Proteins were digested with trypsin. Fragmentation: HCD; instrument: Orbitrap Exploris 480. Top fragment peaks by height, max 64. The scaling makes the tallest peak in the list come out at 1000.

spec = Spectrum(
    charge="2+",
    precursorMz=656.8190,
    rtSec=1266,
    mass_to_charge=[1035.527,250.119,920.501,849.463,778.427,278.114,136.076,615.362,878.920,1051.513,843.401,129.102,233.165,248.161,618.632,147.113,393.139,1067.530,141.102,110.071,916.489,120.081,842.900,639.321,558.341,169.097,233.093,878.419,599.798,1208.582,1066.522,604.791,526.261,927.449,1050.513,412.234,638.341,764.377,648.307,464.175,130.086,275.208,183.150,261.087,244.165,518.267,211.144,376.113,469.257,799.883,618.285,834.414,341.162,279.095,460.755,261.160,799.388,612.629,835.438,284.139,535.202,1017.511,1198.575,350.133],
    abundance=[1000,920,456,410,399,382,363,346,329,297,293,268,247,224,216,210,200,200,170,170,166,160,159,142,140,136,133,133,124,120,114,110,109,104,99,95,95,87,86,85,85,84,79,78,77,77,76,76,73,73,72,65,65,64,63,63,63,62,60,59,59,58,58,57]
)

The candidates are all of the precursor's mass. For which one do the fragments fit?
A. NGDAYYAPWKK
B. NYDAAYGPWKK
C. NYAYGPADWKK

The answer is B. Matched fragment ions of the b and y series: 5 for A, 14 for B and 7 for C.

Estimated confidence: firm
Peak assignments:
y1-H2O 129.102
y1-NH3 130.086
Y immonium 136.076
y1 147.113
a2 250.119
b2-NH3 261.087
y2 275.208
b2 278.114
internal PW 284.139
internal GPW 341.162
internal YDA 350.133
b3-NH3 376.113
b3 393.139
internal PWK 412.234
y8++ 460.755
b4 464.175
internal GPWK 469.257
y9++ 518.267
y4 558.341
y10++ 599.798
y5 615.362
p-NH3++ 648.307
y6 778.427
y7 849.463
y8 920.501
y9-H2O 1017.511
y9 1035.527